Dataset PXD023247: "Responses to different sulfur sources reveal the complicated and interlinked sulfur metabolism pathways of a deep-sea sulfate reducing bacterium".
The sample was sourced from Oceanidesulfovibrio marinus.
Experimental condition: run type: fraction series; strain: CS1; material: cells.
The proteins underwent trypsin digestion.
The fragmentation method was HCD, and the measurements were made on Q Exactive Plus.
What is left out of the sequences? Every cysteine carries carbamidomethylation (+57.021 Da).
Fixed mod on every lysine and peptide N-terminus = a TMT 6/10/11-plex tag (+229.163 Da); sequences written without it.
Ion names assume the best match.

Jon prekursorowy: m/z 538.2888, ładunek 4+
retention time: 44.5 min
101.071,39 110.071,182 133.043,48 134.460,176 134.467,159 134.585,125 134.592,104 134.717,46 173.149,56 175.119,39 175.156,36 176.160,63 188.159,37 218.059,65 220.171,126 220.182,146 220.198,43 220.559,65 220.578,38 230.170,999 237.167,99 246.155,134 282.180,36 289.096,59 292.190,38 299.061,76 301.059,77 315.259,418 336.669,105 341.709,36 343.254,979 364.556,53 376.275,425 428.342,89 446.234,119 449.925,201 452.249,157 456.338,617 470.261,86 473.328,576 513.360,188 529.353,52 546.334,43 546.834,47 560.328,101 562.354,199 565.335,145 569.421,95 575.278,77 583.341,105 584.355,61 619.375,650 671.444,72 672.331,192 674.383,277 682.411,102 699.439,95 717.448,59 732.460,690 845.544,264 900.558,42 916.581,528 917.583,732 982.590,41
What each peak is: 175.119 y1, 246.155 y2, 446.234 y4, 575.278 y5, 672.331 y6, 336.669 y6++, 343.254 b1, 456.338 b2, 569.421 b3, 982.590 b6, 560.328 b7++, 674.383 b9++, 449.925 b9+++, 315.259 a1, 428.342 a2, 110.071 immonium H, 230.170 intact tag
Peptide: IILHEFHLDMPEAEAR (confident, 99%)
Formula: C94[13C]4H153N24[15N]O27S | Theoretical neutral mass: 2149.1193 Da | Mass error: +3.2 ppm | Matched intensity: 39% | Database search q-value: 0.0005 | Observed mass: 2149.126 Da | Order not fixed by the main ion series: H4-F6, L8-D9, A13-E14